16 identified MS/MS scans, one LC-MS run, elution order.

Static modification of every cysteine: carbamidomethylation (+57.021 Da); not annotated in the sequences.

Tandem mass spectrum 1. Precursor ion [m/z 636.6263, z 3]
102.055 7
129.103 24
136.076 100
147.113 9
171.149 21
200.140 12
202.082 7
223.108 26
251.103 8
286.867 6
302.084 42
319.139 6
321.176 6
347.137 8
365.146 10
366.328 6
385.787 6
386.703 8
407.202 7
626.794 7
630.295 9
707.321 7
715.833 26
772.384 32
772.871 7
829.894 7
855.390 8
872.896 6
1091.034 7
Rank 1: YSNLGNSDDGLHSVQSSK, 0.90
Elemental formula: C78H122N24O32; Matched intensity: 66%; Backbone bonds with an ion: 8 of 17; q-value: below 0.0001
Fragment matches: 129.103 y1-H2O; 136.076 immonium Y; 147.113 y1; 202.082 SN internal; 223.108 a2; 251.103 b2; 321.176 y3; 347.137 b3-H2O; 365.146 b3; 386.703 y7^2; 630.295 y12^2; 707.321 y14-NH3^2; 715.833 y14^2; 772.384 y7; 872.896 y17^2

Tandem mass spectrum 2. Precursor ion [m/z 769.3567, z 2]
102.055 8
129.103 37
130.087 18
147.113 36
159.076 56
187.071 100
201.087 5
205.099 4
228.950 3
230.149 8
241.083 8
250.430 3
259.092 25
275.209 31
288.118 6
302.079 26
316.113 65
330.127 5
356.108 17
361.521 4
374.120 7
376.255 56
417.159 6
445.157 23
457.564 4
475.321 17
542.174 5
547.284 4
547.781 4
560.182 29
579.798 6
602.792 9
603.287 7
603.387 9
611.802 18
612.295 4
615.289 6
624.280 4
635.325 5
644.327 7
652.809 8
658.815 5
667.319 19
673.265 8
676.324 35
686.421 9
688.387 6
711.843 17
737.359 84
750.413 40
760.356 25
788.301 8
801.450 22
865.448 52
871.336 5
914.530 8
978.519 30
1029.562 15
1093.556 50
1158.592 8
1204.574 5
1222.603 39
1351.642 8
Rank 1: DAEEDLDM[+15.9949]QVTKK, 0.99
Elemental formula: C62H104N16O27S; Matched intensity: 92%; Backbone bonds with an ion: 12 of 12; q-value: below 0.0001
Fragment matches: 102.055 immonium E; 129.103 y1-H2O; 130.087 y1-NH3; 147.113 y1; 159.076 a2; 187.071 b2; 201.087 AE internal; 230.149 TK internal; 241.083 EE-H2O internal; 259.092 EE internal; 275.209 y2; 288.118 a3; 316.113 b3; 330.127 AEE internal; 356.108 EED-H2O internal; 374.120 EED internal; 376.255 y3; 417.159 a4; 445.157 b4; 475.321 y4; 542.174 b5-H2O; 547.284 y9^2; 547.781 y9^2 13C; 560.182 b5; 602.792 y10-H2O^2; 603.287 y10-NH3^2; 603.387 y5; 611.802 y10^2; 644.327 y11-CH4SO^2; 667.319 y11-H2O^2; 673.265 b6; 676.324 y11^2; 686.421 y6-CH4SO; 711.843 y12^2; 737.359 parent-CH4SO^2; 750.413 y6; 760.356 parent-H2O^2; 788.301 b7; 801.450 y7-CH4SO; 865.448 y7; 871.336 b8-CH4SO; 914.530 y8-CH4SO; 978.519 y8; 1029.562 y9-CH4SO; 1093.556 y9; 1204.574 y10-H2O; 1222.603 y10; 1351.642 y11

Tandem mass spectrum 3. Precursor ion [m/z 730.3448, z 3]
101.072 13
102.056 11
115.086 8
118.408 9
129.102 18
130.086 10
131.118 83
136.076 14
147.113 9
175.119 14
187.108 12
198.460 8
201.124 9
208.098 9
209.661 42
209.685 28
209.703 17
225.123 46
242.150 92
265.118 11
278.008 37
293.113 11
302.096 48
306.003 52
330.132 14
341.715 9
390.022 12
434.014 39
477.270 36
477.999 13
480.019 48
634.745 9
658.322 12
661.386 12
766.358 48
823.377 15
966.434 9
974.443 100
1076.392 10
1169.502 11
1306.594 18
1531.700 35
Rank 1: LQSSQNPQEEEEEAISKDK, 0.90
Elemental formula: C89H145N25O39; Matched intensity: 48%; Backbone bonds with an ion: 7 of 18; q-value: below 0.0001
Fragment matches: 101.072 immonium Q; 102.056 immonium E; 129.102 y1-H2O; 130.086 y1-NH3; 147.113 y1; 187.108 y3-NH3^2; 201.124 IS internal; 225.123 b2-NH3; 242.150 b2; 330.132 EEA internal; 477.270 y4; 658.322 b6; 661.386 y6; 766.358 y13^2; 823.377 y14^2; 974.443 y17^2; 1306.594 y11; 1531.700 y13

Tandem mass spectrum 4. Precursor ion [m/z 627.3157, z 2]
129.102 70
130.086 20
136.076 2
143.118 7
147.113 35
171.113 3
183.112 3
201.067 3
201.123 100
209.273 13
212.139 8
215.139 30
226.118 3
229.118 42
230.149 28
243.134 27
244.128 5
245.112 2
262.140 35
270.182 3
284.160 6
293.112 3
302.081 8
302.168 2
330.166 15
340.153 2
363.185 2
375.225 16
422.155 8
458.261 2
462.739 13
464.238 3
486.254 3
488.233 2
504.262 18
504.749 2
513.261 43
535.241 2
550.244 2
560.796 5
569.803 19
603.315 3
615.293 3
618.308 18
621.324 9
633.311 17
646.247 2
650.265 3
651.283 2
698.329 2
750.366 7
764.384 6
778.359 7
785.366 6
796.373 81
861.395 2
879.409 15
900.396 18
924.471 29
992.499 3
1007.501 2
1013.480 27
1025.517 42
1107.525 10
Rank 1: DLTKYEELDK, 0.99
Elemental formula: C55H88N12O21; Matched intensity: 87%; Backbone bonds with an ion: 9 of 9; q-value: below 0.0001
Fragment matches: 129.102 y1-H2O; 130.086 y1-NH3; 136.076 immonium Y; 147.113 y1; 201.123 a2; 212.139 TK-H2O internal; 215.139 LT internal; 229.118 b2; 230.149 TK internal; 243.134 EL internal; 244.128 y2-H2O; 245.112 y2-NH3; 262.140 y2; 293.112 YE internal; 302.168 a3; 330.166 b3; 375.225 y3; 422.155 YEE internal; 458.261 b4; 462.739 y7^2; 486.254 y4-H2O; 488.233 b8-NH3^2; 504.262 y4; 504.749 y8-NH3^2; 513.261 y8^2; 535.241 YEEL internal; 560.796 y9-H2O^2; 569.803 y9^2; 603.315 b5-H2O; 615.293 y5-H2O; 618.308 parent-H2O^2; 621.324 b5; 633.311 y5; 750.366 b6; 778.359 y6-H2O; 796.373 y6; 861.395 b7-H2O; 879.409 b7; 924.471 y7; 992.499 b8; 1007.501 y8-H2O; 1025.517 y8; 1107.525 b9

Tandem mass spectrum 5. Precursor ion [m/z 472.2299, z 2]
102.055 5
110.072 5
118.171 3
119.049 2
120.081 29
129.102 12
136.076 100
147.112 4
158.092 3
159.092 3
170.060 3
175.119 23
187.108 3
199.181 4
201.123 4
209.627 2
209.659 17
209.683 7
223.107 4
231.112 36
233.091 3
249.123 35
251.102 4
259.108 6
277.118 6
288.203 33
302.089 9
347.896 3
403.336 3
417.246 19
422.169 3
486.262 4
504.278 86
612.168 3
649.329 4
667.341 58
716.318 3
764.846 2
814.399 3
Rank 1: EFYSEIR, 0.99
Elemental formula: C43H62N10O14; Matched intensity: 76%; Backbone bonds with an ion: 5 of 6; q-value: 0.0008
Fragment matches: 102.055 a1; 120.081 immonium F; 136.076 immonium Y; 158.092 y1-NH3; 175.119 y1; 223.107 YS-CO internal; 233.091 YS-H2O internal; 249.123 a2; 251.102 YS internal; 259.108 b2-H2O; 277.118 b2; 288.203 y2; 417.246 y3; 422.169 b3-H2O; 486.262 y4-H2O; 504.278 y4; 649.329 y5-H2O; 667.341 y5

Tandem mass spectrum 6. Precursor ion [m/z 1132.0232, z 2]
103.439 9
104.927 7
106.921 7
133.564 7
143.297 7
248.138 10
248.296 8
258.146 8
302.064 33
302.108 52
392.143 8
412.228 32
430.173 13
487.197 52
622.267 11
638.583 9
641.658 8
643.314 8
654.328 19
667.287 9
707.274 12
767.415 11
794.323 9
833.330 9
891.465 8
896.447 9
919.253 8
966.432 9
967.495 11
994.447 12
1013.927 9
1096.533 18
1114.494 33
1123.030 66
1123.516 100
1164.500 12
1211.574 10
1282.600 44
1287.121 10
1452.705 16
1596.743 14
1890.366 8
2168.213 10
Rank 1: QFGGGGYGSGLADEAELNQHQK, 0.99
Elemental formula: C96H143N29O35; Matched intensity: 61%; Backbone bonds with an ion: 11 of 21; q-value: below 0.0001; Taxon: Arabidopsis thaliana
Fragment matches: 248.138 a2; 258.146 y2-NH3; 412.228 y3; 430.173 b5-NH3; 487.197 b6-NH3; 654.328 y5; 667.287 b7; 707.274 b8-NH3; 767.415 y6; 896.447 y7; 967.495 y8; 994.447 y20^2; 1096.533 y9; 1123.030 parent-H2O^2; 1123.516 parent-NH3^2; 1211.574 y10; 1282.600 y11; 1452.705 y13; 1596.743 y15

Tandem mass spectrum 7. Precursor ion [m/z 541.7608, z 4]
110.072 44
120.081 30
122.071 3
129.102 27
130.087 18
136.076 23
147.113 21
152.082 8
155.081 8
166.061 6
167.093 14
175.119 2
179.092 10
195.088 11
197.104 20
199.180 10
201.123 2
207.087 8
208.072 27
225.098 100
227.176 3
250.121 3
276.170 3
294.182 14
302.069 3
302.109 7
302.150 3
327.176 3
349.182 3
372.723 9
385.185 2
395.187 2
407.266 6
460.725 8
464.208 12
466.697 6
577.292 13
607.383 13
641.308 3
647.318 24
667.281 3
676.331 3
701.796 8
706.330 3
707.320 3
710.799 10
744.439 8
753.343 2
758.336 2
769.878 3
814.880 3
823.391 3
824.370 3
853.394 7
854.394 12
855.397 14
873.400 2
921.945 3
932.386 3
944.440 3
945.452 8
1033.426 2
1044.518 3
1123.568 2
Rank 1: SHPGFTHNYDTYHSILFK, 0.90
Elemental formula: C101H138N26O28; Matched intensity: 65%; Backbone bonds with an ion: 8 of 17; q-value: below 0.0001
Fragment matches: 110.072 immonium H; 120.081 immonium F; 129.102 y1-H2O; 130.087 y1-NH3; 136.076 immonium Y; 147.113 y1; 155.081 PG internal; 197.104 a2; 199.180 IL-CO internal; 201.123 SI internal; 207.087 b2-H2O; 225.098 b2; 227.176 IL internal; 276.170 y2-H2O; 294.182 y2; 302.150 PGF internal; 372.723 y6^2; 407.266 y3; 607.383 y5; 647.318 y16^3; 701.796 b12-H2O^2; 710.799 b12^2; 744.439 y6; 921.945 y15^2; 1123.568 y9

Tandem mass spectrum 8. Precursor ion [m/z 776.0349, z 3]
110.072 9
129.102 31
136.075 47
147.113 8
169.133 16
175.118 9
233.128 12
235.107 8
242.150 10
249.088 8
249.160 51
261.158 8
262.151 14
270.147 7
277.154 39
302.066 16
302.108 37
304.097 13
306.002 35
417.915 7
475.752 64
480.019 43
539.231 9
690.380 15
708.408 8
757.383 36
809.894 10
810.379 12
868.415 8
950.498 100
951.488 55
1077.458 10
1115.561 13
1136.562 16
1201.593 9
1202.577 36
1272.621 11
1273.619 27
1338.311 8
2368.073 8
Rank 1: M[+15.9949]TDEQQKEALGEPYSELVSR, 0.90
Elemental formula: C97H156N26O38S; Matched intensity: 34%; Backbone bonds with an ion: 7 of 19; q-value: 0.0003
Fragment matches: 136.075 immonium Y; 175.118 y1; 242.150 ALG internal; 249.088 b2; 262.151 y2; 475.752 y8^2; 539.231 b9^2; 690.380 y6; 950.498 y8; 1077.458 b9; 1136.562 y10

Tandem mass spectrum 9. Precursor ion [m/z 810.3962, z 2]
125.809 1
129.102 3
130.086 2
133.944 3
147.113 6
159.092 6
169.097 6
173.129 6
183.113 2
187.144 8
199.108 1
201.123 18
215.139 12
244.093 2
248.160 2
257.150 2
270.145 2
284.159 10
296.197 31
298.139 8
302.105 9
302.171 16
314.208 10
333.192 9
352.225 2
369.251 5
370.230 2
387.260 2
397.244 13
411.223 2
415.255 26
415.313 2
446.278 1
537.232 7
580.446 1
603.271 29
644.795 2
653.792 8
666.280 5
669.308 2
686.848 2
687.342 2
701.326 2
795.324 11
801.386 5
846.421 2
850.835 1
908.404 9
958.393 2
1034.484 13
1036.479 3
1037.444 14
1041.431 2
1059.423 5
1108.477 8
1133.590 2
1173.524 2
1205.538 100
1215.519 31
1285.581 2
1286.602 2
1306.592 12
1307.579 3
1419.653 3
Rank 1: ISLTPAEIEECETK, 0.99
Elemental formula: C68H114N16O27S; Matched intensity: 77%; Backbone bonds with an ion: 11 of 13; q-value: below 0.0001; Taxon: Arabidopsis thaliana
Fragment matches: 129.102 y1-H2O; 130.086 y1-NH3; 147.113 y1; 169.097 PA internal; 173.129 a2; 183.113 b2-H2O; 187.144 LT-CO internal; 199.108 TP internal; 201.123 b2; 215.139 LT internal; 248.160 y2; 270.145 TPA internal; 284.159 SLT-H2O internal; 296.197 b3-H2O; 298.139 PAE internal; 302.171 SLT internal; 314.208 b3; 387.260 a4; 397.244 b4-H2O; 411.223 PAEI internal; 415.255 b4; 537.232 y4; 603.271 y10^2; 644.795 y11-H2O^2; 653.792 y11^2; 666.280 y5; 669.308 PAEIEE internal; 701.326 y12-H2O^2; 795.324 y6; 801.386 parent-H2O^2; 908.404 y7; 1037.444 y8; 1108.477 y9; 1205.538 y10; 1306.592 y11; 1419.653 y12

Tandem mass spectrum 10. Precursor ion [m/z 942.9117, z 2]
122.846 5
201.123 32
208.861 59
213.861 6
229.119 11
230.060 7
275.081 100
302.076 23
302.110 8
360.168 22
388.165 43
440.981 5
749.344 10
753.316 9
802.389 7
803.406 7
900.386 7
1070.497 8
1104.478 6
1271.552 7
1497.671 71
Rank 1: CNIPESNGLFYDDANR, 0.90
Elemental formula: C79H117N23O29S; Matched intensity: 61%; Backbone bonds with an ion: 6 of 15; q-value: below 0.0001
Fragment matches: 275.081 b2; 360.168 a3; 388.165 b3; 749.344 y13^2; 753.316 y6; 900.386 y7; 1070.497 y9; 1271.552 y11; 1497.671 y13

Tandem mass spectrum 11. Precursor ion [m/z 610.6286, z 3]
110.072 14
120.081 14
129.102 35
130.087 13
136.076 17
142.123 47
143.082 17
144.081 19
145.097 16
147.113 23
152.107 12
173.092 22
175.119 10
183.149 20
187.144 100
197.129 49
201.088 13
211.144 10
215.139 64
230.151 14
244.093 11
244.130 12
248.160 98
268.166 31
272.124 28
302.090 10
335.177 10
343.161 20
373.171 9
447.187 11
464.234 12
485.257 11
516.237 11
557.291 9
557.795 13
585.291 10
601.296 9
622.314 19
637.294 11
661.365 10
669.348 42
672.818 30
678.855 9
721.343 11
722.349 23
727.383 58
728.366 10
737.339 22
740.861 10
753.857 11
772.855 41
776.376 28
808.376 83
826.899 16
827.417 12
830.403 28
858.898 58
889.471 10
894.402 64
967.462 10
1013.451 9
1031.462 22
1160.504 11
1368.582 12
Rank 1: ITAAEALEHPWM[+15.9949]TDTK, 0.99
Elemental formula: C80H124N20O27S; Matched intensity: 68%; Backbone bonds with an ion: 12 of 15; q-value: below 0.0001
Fragment matches: 110.072 immonium H; 129.102 y1-H2O; 130.087 y1-NH3; 143.082 AA internal; 147.113 y1; 173.092 y3-H2O^2; 187.144 a2; 197.129 b2-H2O; 201.088 AE internal; 215.139 b2; 230.151 y2-H2O; 244.130 TAA internal; 248.160 y2; 268.166 b3-H2O; 272.124 AAE internal; 343.161 AAEA internal; 373.171 TAAE internal; 464.234 y4; 516.237 y8^2; 557.291 b6; 637.294 y10^2; 672.818 y11^2; 737.339 y12^2; 740.861 y13-CH4SO^2; 772.855 y13^2; 776.376 y14-CH4SO^2; 808.376 y14^2; 826.899 y15-CH4SO^2; 830.403 y7-CH4SO; 858.898 y15^2; 894.402 y7; 967.462 y8-CH4SO; 1013.451 y8-H2O; 1031.462 y8; 1160.504 y9

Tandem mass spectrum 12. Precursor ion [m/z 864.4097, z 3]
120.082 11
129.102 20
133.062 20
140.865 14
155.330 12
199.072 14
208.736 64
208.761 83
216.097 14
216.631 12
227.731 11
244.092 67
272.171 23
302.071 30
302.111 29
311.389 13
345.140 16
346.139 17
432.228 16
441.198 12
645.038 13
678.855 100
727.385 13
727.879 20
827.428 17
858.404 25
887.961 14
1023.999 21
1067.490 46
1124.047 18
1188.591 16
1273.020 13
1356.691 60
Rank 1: QSEISAM[+15.9949]EIDDPKSESSDQILPR, 0.90
Elemental formula: C106H175N29O44S; Matched intensity: 40%; Backbone bonds with an ion: 6 of 22; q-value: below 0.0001; Taxon: Arabidopsis thaliana
Fragment matches: 199.072 b2-NH3; 216.097 b2; 272.171 y2; 345.140 b3; 441.198 b4-NH3; 678.855 y12^2; 858.404 parent-H2O^3; 1023.999 y18^2; 1067.490 y19^2; 1124.047 y20^2; 1356.691 y12

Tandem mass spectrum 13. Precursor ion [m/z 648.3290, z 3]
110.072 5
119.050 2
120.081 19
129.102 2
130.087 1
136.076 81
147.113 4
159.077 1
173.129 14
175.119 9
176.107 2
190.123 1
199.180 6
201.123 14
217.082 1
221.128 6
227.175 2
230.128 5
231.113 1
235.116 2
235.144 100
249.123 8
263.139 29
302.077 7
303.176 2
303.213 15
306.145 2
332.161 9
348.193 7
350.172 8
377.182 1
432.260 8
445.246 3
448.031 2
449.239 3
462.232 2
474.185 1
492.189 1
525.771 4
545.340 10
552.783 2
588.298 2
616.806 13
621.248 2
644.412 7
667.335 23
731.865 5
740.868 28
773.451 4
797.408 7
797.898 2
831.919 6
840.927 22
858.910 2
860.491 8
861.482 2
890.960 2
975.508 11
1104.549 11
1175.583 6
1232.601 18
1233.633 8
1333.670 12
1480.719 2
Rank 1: YVSLFTGAEDSEVIEKR, 0.99
Elemental formula: C86H135N21O30; Matched intensity: 88%; Backbone bonds with an ion: 15 of 16; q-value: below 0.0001
Fragment matches: 120.081 immonium F; 136.076 immonium Y; 159.077 TG internal; 173.129 SL-CO internal; 175.119 y1; 201.123 SL internal; 217.082 SE internal; 221.128 FT-CO internal; 231.113 FT-H2O internal; 235.144 a2; 249.123 FT internal; 263.139 b2; 303.213 y2; 306.145 FTG internal; 332.161 b3-H2O; 348.193 SLF internal; 350.172 b3; 377.182 FTGA internal; 432.260 y3; 445.246 b4-H2O; 449.239 SLFT internal; 545.340 y4; 552.783 y9^2; 588.298 y10^2; 616.806 y11^2; 644.412 y5; 667.335 y12^2; 731.865 y13-H2O^2; 740.868 y13^2; 773.451 y6; 797.408 y14^2; 831.919 y15-H2O^2; 840.927 y15^2; 860.491 y7; 975.508 y8; 1104.549 y9; 1175.583 y10; 1232.601 y11; 1333.670 y12; 1480.719 y13

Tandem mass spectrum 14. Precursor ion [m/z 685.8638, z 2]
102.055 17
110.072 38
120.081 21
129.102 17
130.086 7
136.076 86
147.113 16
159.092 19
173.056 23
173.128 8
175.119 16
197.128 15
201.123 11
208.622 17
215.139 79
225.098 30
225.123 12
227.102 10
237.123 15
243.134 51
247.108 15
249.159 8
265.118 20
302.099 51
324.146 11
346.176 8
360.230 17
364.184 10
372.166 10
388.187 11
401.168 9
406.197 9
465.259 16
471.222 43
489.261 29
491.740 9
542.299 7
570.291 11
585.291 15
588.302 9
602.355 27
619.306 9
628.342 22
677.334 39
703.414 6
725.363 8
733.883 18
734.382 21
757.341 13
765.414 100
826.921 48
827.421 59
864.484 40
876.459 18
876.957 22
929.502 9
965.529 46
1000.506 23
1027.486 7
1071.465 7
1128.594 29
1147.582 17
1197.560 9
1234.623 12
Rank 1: ELYTVYIENVK, 0.99
Elemental formula: C64H99N13O20; Matched intensity: 45%; Backbone bonds with an ion: 6 of 10; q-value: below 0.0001
Fragment matches: 102.055 a1; 129.102 y1-H2O; 130.086 y1-NH3; 136.076 immonium Y; 147.113 y1; 173.128 TV-CO internal; 201.123 TV internal; 215.139 a2; 225.123 b2-H2O; 237.123 YT-CO internal; 243.134 b2; 247.108 YT-H2O internal; 265.118 YT internal; 346.176 YTV-H2O internal; 364.184 YTV internal; 388.187 b3-H2O; 406.197 b3; 588.302 b5-H2O; 602.355 y5; 765.414 y6; 864.484 y7; 965.529 y8; 1128.594 y9

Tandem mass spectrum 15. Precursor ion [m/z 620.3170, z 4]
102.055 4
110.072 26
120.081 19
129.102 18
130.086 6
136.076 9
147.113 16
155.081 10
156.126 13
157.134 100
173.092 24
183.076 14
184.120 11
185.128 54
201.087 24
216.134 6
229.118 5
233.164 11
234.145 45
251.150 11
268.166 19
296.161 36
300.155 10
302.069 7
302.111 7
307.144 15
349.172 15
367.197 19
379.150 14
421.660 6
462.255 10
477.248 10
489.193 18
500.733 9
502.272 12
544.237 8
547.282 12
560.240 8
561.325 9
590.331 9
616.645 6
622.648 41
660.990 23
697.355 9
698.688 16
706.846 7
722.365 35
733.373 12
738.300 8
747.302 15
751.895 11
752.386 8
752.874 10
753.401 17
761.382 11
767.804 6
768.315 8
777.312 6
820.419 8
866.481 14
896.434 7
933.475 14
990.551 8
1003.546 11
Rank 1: EAIALDPEHTANNVHLYLGLCK, 0.99
Elemental formula: C109H172N30O34S; Matched intensity: 63%; Backbone bonds with an ion: 14 of 21; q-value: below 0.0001
Fragment matches: 102.055 a1; 110.072 immonium H; 129.102 y1-H2O; 130.086 y1-NH3; 136.076 immonium Y; 147.113 y1; 157.134 AI-CO internal; 173.092 a2; 183.076 b2-H2O; 185.128 AI internal; 201.087 b2; 229.118 LD internal; 251.150 HL internal; 296.161 b3-H2O; 300.155 ALD internal; 307.144 y2; 367.197 b4-H2O; 477.248 y4; 502.272 y8^2; 547.282 y14^3; 590.331 y5; 622.648 y16^3; 660.990 y17^3; 698.688 y18^3; 722.365 y19^3; 751.895 y13^2; 753.401 y6; 820.419 y14^2; 866.481 y7; 933.475 y16^2; 1003.546 y8

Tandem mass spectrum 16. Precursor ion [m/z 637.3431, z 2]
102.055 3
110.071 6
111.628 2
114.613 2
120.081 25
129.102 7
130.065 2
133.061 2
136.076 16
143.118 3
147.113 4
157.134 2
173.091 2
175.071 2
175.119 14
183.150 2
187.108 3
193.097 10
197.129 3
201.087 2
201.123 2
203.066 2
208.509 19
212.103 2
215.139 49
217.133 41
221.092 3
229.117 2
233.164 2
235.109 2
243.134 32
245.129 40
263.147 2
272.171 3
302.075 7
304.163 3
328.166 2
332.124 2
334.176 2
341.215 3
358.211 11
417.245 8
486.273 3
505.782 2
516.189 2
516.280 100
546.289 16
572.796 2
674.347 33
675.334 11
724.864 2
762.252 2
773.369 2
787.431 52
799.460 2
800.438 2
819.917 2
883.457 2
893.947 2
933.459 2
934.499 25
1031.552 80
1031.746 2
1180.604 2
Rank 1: IEPFLQELER, 0.99
Elemental formula: C58H92N14O18; Matched intensity: 77%; Backbone bonds with an ion: 8 of 9; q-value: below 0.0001
Fragment matches: 102.055 immonium E; 120.081 immonium F; 175.119 y1; 215.139 a2; 217.133 PF-CO internal; 243.134 b2; 245.129 PF internal; 304.163 y2; 358.211 PFL internal; 417.245 y3; 486.273 PFLQ internal; 516.280 y8^2; 546.289 y4; 674.347 y5; 787.431 y6; 934.499 y7; 1031.552 y8

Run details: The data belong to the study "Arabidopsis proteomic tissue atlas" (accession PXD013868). Material from Arabidopsis thaliana was analysed. Tissues homogenized, trypsin digested; full proteome fractionated by hydrophilic strong anion exchange (24 fractions), phosphopeptides IMAC-enriched and basic RP fractionated; native SEC (Superose 6, 80 fractions); DDA on Q Exactive HF. Conditions of this sample: strain: Columbia-0; genotype: wild type. The digest was prepared with trypsin. The instrument was Q Exactive HF, and the fragmentation method was HCD.